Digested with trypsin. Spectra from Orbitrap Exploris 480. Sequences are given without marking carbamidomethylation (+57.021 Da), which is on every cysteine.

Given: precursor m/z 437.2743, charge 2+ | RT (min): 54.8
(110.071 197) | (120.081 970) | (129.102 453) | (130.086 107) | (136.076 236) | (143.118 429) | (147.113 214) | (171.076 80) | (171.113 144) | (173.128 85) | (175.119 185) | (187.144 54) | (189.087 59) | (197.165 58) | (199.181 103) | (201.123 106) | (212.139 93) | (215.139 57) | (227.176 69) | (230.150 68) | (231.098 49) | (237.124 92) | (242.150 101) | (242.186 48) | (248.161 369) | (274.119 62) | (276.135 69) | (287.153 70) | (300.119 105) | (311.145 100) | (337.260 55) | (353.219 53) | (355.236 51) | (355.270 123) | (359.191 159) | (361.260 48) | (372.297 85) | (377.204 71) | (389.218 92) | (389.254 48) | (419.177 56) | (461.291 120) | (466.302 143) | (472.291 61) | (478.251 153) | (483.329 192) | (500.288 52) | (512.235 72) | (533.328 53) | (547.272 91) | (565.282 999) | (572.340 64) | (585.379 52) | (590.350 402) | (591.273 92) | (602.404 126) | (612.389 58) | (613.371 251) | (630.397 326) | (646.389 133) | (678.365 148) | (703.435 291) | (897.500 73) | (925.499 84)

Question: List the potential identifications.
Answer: GLLGTTLAK - 0.99

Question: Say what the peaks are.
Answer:
147.113 y1
533.328 y5
590.350 y6
703.435 y7
171.113 b2
129.102 y1-H2O
130.086 y1-NH3
201.123 y2-NH3
572.340 y6-H2O
143.118 a2

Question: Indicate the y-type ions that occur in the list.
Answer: y1, y5, y6 and y7.